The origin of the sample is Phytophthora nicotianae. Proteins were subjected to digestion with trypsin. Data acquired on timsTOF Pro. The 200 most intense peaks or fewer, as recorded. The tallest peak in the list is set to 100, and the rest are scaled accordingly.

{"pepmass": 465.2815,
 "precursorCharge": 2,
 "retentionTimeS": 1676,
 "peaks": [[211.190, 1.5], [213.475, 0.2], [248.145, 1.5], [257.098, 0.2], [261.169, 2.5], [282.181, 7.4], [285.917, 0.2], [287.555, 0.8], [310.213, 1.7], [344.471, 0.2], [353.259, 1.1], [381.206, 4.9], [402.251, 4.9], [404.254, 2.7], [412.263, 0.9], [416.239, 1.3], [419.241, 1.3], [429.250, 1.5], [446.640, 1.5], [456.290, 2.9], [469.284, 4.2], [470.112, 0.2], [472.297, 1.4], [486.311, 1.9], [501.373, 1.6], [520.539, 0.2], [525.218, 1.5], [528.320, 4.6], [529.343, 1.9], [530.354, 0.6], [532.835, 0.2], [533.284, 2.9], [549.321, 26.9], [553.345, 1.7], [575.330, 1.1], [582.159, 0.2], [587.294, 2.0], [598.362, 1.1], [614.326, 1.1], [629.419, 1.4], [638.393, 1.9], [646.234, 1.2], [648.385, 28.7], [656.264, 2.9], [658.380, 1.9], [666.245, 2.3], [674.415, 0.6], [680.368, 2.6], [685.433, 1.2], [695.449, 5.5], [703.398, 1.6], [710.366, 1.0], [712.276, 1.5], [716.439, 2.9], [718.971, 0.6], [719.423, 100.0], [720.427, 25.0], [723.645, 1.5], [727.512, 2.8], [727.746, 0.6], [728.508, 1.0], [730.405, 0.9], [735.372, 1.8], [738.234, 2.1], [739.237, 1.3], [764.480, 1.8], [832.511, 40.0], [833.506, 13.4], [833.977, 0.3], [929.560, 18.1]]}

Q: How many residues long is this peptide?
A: Its length is 9 residues.

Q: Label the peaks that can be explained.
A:
719.423 → y(7)
832.511 → y(8)
648.385 → y(6)
549.321 → y(5)
720.427 → y(7) isotope
929.560 → prec
282.181 → b(3)
402.251 → y(4)
528.320 → b(5)

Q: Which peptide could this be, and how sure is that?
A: PLAVFIGGR, almost certain

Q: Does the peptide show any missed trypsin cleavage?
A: None.